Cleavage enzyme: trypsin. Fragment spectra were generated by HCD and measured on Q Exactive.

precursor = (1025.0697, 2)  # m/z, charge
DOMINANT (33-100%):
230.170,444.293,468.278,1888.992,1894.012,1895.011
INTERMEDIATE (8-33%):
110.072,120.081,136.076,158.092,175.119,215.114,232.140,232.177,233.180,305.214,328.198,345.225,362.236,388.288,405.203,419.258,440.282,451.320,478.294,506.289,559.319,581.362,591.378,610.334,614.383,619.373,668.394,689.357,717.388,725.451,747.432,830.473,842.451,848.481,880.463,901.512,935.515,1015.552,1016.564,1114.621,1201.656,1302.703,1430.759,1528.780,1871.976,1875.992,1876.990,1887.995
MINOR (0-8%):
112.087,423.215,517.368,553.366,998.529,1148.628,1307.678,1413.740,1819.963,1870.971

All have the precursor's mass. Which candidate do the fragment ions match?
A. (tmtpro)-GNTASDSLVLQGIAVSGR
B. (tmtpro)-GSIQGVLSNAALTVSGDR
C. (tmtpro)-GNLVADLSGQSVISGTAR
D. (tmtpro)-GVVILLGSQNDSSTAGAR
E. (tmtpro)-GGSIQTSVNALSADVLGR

It is E, (tmtpro)-GGSIQTSVNALSADVLGR. Per candidate, the matched b and y ions number 3 for A, 4 for B, 2 for C, 2 for D and 21 for E.

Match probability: 99%
Explained peaks: y4 (444.293), b3 (506.289), cleaved tag (305.214), y1 (175.119), b4 (619.373), b5 (747.432), b1 (362.236), y13 (1302.703), y12 (1201.656), y7 (717.388), a4 (591.378), y14 (1430.759), y3 (345.225), y1-NH3 (158.092), y10 (1015.552), y8 (830.473), y2 (232.140), b2 (419.258), a3 (478.294), y5 (559.319), b6 (848.481), y9 (901.512), y11 (1114.621), y2-NH3 (215.114), y3-NH3 (328.198), b7 (935.515), b9 (1148.628), y14-NH3 (1413.740), R-NH3 immonium (112.087), y10-NH3 (998.529)